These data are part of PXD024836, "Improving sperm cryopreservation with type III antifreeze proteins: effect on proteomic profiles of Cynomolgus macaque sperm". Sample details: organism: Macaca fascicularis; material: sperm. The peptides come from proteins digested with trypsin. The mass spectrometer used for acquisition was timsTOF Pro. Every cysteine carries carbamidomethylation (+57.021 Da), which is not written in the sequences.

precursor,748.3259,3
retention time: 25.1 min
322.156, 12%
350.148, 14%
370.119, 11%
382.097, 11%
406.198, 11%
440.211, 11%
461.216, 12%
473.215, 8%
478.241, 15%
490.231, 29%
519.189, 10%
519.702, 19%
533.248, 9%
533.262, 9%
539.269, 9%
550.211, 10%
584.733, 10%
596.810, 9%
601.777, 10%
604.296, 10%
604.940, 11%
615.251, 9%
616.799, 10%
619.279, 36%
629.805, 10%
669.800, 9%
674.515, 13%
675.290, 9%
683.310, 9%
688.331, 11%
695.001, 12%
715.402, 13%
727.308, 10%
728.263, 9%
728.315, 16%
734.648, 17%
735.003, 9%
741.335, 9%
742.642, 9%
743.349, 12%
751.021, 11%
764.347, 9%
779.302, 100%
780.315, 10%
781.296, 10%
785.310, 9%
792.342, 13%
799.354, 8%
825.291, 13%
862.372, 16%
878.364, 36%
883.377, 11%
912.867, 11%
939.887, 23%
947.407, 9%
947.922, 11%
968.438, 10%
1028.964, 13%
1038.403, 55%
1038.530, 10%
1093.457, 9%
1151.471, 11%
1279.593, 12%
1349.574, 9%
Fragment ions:
- y4+, 490.231
- y5+ +E, 619.279
- y6+ +C, 779.302
- y7+ +V, 878.364
- y8+ +C, 1038.403
- y8++, 519.702
- y9+ +L, 1151.471
- y14++, 883.377
- y15++ +K, 947.407
- y16++ +Y, 1028.964
- b2+ +WY, 350.148
- b3+ +K, 478.241
- b6+ +PGC, 792.342
- b10++, 683.310
- y4-NH3+, 473.215
- b3-NH3+, 461.216
- a2+, 322.156
- a6+, 764.347
- parent-NH3+++, 742.642
- internal PGCK[Carbamyl]E, 615.251
Peptide candidates:
* WYKPGCK[Carbamyl]ELCVCESNNR (confidence 0.90)
Modified residues: carbamylation on K7
Calculated mass: 2241.9718 Da
Mass error: -7.1 ppm
Explained intensity: 47%
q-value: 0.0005